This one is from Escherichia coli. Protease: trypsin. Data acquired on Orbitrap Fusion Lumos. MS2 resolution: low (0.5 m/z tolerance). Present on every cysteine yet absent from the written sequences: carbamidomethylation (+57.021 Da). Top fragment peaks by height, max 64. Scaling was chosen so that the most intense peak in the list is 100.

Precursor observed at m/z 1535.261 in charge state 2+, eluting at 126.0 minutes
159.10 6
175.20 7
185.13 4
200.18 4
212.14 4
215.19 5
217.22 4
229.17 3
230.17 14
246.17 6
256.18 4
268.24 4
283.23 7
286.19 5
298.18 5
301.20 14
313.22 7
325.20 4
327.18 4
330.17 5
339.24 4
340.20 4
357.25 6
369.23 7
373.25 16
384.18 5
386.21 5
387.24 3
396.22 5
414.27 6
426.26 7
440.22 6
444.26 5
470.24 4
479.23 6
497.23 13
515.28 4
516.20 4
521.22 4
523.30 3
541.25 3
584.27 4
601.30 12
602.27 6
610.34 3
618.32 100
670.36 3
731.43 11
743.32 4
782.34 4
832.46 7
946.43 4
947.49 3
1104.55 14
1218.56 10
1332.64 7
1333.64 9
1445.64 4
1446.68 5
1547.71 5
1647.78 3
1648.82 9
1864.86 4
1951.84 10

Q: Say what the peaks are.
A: 175.20 -> y1 +R | 246.17 -> y2 +A | 521.22 -> y4 +FQ | 618.32 -> y5 +P | 731.43 -> y6 +I | 832.46 -> y7 +T | 946.43 -> y8 +N | 1104.55 -> y10 +GT | 1218.56 -> y11 +N | 1332.64 -> y12 +N | 1445.64 -> y13 +L | 1647.78 -> y15 +TT | 159.10 -> b2 +TG | 230.17 -> b3 +A | 301.20 -> b4 +A | 414.27 -> b5 +L | 515.28 -> b6 +T | 743.32 -> b8 +LD | 229.17 -> y2-NH3 | 357.25 -> y3-NH3 | 601.30 -> y5-NH3 | 212.14 -> b3-H2O | 283.23 -> b4-H2O | 396.22 -> b5-H2O | 497.23 -> b6-H2O | 610.34 -> b7-H2O | 782.34 -> b9-H2O | 386.21 -> a5 | 602.27 -> y5-NH3 isotope

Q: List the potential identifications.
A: TGAALTLDGATFSSETTLNNGTNTIPFQAR - 99%

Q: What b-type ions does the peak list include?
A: b2, b3, b4, b5, b6 and b8.

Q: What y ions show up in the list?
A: y1, y2, y4, y5, y6, y7, y8, y10, y11, y12, y13 and y15.